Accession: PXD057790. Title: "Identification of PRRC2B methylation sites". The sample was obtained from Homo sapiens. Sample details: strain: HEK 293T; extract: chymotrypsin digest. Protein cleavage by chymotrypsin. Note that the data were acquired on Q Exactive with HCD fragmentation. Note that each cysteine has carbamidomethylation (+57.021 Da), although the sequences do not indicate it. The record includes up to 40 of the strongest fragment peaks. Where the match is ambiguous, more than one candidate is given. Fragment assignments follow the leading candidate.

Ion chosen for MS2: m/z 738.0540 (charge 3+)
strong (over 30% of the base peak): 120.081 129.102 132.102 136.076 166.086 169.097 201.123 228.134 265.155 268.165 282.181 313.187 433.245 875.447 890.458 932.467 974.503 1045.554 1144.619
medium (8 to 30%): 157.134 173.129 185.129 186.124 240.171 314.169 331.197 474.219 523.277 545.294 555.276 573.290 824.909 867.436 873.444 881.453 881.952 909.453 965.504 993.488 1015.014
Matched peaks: y1 (166.086) | y2 (265.155) | y4 (433.245) | y17++ (875.447) | b2 (201.123) | b9 (993.488) | b17++ (890.458) | b19++ (974.503) | b3-H2O (282.181) | b16-H2O++ (824.909) | b17-H2O++ (881.453) | b17-NH3++ (881.952) | b19-H2O++ (965.504) | a2 (173.129) | PA internal (169.097) | KG internal (186.124) | PAV internal (268.165) | imm(F) (120.081) | imm(Y) (136.076)
Match: ISVYSEKGESSGKNVTLPAVF
Confidence: 90%
Mods: none; Explained intensity: 57%; Cleavages seen: 6 of 20; Protein: Large ribosomal subunit protein uL4 (RPL4, P36578); Protein positions: 8-28; Protein's organism: Homo sapiens; Neutral mass: 2211.140 Da; Stretches of unproven order: I1-S2, V3-Y4, S5-E9, S10-L17, P18-A19